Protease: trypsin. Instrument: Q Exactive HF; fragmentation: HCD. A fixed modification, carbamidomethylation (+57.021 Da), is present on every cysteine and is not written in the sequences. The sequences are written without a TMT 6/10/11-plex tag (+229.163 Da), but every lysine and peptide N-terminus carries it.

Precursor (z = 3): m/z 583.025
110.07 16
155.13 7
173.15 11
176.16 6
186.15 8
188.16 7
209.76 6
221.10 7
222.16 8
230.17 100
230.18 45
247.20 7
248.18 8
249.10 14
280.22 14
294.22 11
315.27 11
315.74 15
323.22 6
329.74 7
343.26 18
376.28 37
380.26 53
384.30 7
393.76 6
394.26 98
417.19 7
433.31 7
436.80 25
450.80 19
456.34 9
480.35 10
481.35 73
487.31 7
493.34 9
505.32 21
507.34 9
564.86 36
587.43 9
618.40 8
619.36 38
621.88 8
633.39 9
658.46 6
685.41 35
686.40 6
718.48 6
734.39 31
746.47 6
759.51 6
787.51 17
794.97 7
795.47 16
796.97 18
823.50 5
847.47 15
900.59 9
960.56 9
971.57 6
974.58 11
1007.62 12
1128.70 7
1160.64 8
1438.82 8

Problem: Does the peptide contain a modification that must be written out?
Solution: None to report.

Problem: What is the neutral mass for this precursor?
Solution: The neutral mass is 1746.053 Da, from (m/z − 1.00728) × 3.

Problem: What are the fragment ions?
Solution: {"tag ion": 230.17, "b1++": 294.22, "b2++": 329.74, "y1": 376.28, "b3++": 394.26, "b4++": 450.80, "y2-H2O": 487.31, "y2": 505.32, "b5++": 507.34, "b6++": 564.86, "b1": 587.43, "y3": 619.36, "b7++": 621.88, "b2": 658.46, "b8++": 686.40, "y4": 734.39, "a3": 759.51, "b3": 787.51, "y5": 847.47, "b4": 900.59, "y6": 960.56, "b6": 1128.70, "y8": 1160.64}

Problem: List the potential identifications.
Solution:
1. KAELLDNEK (99%)

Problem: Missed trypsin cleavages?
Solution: Number missed: 1, directly after K1.

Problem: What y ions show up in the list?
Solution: y1, y2, y3, y4, y5, y6 and y8.

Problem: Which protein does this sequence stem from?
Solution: Calcyclin-binding protein (CACYBP, Q9HB71), residues 51 to 59.

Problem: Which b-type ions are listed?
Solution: b1, b2, b3, b4, b5, b6, b7 and b8.